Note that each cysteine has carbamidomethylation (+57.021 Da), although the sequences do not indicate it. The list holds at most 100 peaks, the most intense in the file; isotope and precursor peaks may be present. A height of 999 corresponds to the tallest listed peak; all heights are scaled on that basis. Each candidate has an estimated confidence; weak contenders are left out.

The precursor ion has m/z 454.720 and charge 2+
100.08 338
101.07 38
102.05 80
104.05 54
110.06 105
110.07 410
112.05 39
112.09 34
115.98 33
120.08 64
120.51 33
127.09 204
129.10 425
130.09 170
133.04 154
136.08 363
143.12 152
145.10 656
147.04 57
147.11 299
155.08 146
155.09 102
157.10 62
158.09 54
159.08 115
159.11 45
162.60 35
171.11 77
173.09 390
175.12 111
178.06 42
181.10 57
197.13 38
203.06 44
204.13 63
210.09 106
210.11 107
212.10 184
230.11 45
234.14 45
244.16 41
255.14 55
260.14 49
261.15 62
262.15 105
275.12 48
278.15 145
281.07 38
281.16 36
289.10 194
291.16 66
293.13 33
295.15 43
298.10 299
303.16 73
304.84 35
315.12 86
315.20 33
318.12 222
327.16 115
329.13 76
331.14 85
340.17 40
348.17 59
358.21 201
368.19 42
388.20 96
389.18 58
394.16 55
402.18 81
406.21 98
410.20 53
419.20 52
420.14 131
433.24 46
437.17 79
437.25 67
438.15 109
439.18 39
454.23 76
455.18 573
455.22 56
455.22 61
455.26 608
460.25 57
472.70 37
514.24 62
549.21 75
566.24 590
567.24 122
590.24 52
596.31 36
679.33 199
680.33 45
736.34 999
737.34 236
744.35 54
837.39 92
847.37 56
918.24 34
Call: ATGLCQMK (firm)
Modifications: only the fixed ones
Theoretical neutral mass: 907.4256 Da
Intensity explained: 44%
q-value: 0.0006
Residues the ladder does not order: none
Matched peaks: {"101.07": "Imm-Q", "104.05": "Imm-M", "129.10": "y1-H2O", "130.09": "y1-NH3", "133.04": "Imm-C(cam)", "145.10": "a2", "147.11": "y1", "155.08": "b2-H2O", "173.09": "b2", "212.10": "b3-H2O", "230.11": "b3", "260.14": "y2-H2O", "278.15": "y2", "331.14": "internal GLC", "340.17": "y5++", "388.20": "y3-H2O", "389.18": "y3-NH3", "402.18": "internal LCQ", "406.21": "y3", "410.20": "y7-H2O++", "419.20": "y7++", "549.21": "y4-NH3", "566.24": "y4", "567.24": "y4 isotope", "679.33": "y5", "680.33": "y5 isotope", "736.34": "y6", "737.34": "y6 isotope", "837.39": "y7"}

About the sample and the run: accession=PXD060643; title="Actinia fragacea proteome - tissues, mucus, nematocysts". In terms of species, the sample is from Actinia fragacea. Experimental condition: extract: SDT buffer protein extract, trypsin digest. Cleaved with trypsin. The mass spectrometer was Q Exactive HF.